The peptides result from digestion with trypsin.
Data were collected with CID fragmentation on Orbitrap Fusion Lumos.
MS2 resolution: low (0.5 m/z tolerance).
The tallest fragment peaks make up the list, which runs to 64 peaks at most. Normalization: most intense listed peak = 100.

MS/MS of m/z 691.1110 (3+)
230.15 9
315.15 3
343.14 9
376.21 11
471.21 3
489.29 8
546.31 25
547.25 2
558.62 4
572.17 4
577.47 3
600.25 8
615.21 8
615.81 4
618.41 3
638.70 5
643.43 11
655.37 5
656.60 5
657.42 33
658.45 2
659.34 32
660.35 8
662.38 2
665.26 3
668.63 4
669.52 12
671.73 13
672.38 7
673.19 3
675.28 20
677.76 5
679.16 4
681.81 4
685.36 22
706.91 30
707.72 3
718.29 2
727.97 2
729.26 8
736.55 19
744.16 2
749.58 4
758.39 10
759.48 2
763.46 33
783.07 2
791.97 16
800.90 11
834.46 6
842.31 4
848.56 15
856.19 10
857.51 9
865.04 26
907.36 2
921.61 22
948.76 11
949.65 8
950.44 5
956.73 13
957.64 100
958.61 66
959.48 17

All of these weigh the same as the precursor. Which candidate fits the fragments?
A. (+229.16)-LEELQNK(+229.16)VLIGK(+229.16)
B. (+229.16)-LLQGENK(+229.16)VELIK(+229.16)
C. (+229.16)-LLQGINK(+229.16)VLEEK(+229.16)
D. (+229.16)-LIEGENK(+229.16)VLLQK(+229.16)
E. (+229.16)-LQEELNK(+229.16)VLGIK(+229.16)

E, that is, (+229.16)-LQEELNK(+229.16)VLGIK(+229.16). The b and y ion matches total 16 for A, 7 for B, 6 for C, 7 for D and 22 for E.

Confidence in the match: very strong
Fragment annotation: 315.15 a1, 343.14 b1, 376.21 y1, 471.21 b2, 489.29 y2, 546.31 y3, 547.25 y3 isotope, 558.62 y6^2+, 600.25 b3, 615.21 y7^2+, 657.42 b7^2+, 659.34 y4, 660.35 y4 isotope, 671.73 y8^2+, 685.36 precursor-18^3+, 706.91 b8^2+, 729.26 b4, 736.55 y9^2+, 758.39 y5, 759.48 y5 isotope, 763.46 b9^2+, 791.97 b10^2+ or y10-18^2+, 800.90 y10^2+, 842.31 b5, 848.56 b11^2+, 856.19 y11-18^2+, 865.04 y11^2+